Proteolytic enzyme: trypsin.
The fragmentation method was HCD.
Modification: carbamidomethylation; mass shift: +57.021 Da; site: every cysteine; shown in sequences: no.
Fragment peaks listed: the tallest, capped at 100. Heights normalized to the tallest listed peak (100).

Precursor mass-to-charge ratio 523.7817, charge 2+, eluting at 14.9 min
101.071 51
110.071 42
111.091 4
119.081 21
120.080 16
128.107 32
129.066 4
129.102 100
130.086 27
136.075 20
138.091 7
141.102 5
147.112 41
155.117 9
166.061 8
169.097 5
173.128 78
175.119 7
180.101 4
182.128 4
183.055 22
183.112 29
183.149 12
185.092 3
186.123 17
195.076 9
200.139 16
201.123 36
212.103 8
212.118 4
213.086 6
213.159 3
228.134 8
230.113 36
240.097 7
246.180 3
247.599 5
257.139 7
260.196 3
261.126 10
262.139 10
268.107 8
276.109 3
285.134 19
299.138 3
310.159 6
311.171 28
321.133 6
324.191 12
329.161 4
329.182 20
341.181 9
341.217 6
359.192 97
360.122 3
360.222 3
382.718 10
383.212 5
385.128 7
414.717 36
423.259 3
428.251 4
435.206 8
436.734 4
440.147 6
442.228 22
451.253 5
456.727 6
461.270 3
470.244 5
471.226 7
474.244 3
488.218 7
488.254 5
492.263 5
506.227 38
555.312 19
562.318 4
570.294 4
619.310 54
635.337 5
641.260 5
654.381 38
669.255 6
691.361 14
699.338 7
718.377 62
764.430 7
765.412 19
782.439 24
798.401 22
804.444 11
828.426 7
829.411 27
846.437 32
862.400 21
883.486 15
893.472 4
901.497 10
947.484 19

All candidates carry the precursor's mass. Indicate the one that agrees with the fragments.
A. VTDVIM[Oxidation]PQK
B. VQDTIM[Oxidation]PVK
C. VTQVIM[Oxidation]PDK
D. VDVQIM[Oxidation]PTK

Result: C, VTQVIM[Oxidation]PDK. b and y ion matches: 5 for A, 5 for B, 13 for C and 5 for D.

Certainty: near certain
Fragment matches: 147.112 [y1] | 262.139 [y2] | 359.192 [y3] | 506.227 [y4] | 619.310 [y5] | 310.159 [y5++] | 718.377 [y6] | 846.437 [y7] | 947.484 [y8] | 474.244 [y8++] | 201.123 [b2] | 329.182 [b3] | 428.251 [b4] | 129.102 [y1-H2O] | 130.086 [y1-NH3] | 341.181 [y3-H2O] | 442.228 [y4-CH4SO] | 488.218 [y4-H2O] | 555.312 [y5-CH4SO] | 654.381 [y6-CH4SO] | 782.439 [y7-CH4SO] | 828.426 [y7-H2O] | 829.411 [y7-NH3] | 414.717 [y7-H2O++] | 883.486 [y8-CH4SO] | 183.112 [b2-H2O] | 311.171 [b3-H2O] | 173.128 [a2] | 185.092 [internal PD-CO] | 200.139 [internal QV-CO] | 212.103 [internal TQ-H2O] | 213.086 [internal PD] | 213.159 [internal VI] | 228.134 [internal QV] | 230.113 [internal TQ] | 261.126 [internal IM[Oxidation]] | 341.217 [internal QVI] | 360.122 [internal M[Oxidation]PD] | 488.254 [internal QVIM[Oxidation]] | 101.071 [imm. Q]
Further peaks fit a co-eluting peptide: FHSCHPLETTNVK/3 at m/z 523.92, with 246.180 [y2] | 285.134 [b2] | 360.222 [y3] | 461.270 [y4] | 562.318 [y5] | 669.255 [b5] | 691.361 [y6] | 804.444 [y7] | 901.497 [y8]